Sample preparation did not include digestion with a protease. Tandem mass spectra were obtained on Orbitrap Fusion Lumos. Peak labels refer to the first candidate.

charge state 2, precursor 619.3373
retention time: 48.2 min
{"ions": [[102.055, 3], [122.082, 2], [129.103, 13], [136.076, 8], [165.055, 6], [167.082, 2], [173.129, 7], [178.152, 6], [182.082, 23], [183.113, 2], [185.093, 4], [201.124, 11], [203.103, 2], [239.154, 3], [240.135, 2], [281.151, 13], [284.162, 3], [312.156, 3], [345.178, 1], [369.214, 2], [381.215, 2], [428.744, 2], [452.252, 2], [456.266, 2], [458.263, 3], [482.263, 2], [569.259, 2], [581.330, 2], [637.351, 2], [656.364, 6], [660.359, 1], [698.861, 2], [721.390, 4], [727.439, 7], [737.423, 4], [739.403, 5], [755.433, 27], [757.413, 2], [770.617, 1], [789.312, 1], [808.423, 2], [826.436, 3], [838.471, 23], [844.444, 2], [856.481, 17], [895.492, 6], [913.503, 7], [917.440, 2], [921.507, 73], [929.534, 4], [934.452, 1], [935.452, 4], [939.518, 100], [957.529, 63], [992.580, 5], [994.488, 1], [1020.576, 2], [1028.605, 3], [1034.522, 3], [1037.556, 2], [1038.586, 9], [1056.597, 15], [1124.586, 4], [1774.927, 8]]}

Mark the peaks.
939.518 (b9-H2O) | 957.529 (b9) | 755.433 (b7) | 182.082 (y1) | 838.471 (b8-H2O) | 856.481 (b8) | 1056.597 (b10) | 281.151 (y2) | 201.124 (b2) | 1038.586 (b10-H2O) | 136.076 (imm. Y) | 727.439 (a7) | 173.129 (a2) | 656.364 (b6) | 1124.586 (y10) | 737.423 (b7-H2O) | 929.534 (a9) | 185.093 (internal-TT-H2O) | 458.263 (b4) | 102.055 (imm. E) | 312.156 (b3-H2O) | 1028.605 (a10) | 203.103 (internal-TT) | 428.744 (b8++) | 1037.556 (y9) | 183.113 (b2-H2O) | 369.214 (b7-H2O++) | 345.178 (internal-SEK)

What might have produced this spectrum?
LSEKPTVTTVY 0.99

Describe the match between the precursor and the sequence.
Taking 619.3374 as the calculated m/z, the error equals -0.1 ppm.

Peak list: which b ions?
b2, b4, b6, b7, b8, b9 and b10.